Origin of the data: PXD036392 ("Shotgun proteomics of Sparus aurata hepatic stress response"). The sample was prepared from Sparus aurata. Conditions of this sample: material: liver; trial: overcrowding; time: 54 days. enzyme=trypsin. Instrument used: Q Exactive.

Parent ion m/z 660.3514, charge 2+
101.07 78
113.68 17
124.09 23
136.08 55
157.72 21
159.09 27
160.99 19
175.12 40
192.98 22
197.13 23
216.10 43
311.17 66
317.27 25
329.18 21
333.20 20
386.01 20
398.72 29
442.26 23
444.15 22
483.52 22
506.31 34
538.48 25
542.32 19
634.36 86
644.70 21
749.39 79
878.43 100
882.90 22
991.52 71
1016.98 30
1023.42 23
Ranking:
1. ISQIEDGAFLAR: almost certain
Formula: C58H94N16O19; Matched intensity: 55%; Backbone bonds with an ion: 6 of 11; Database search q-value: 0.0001; Organism: Sparus aurata; Stretches of unproven order: I1-Q3, G7-A8, F9-A11
Ions assigned: 101.07 imm(Q); 175.12 y1; 216.10 int SQ; 311.17 b3-H2O; 329.18 b3; 506.31 y4; 634.36 y6; 749.39 y7; 878.43 y8; 991.52 y9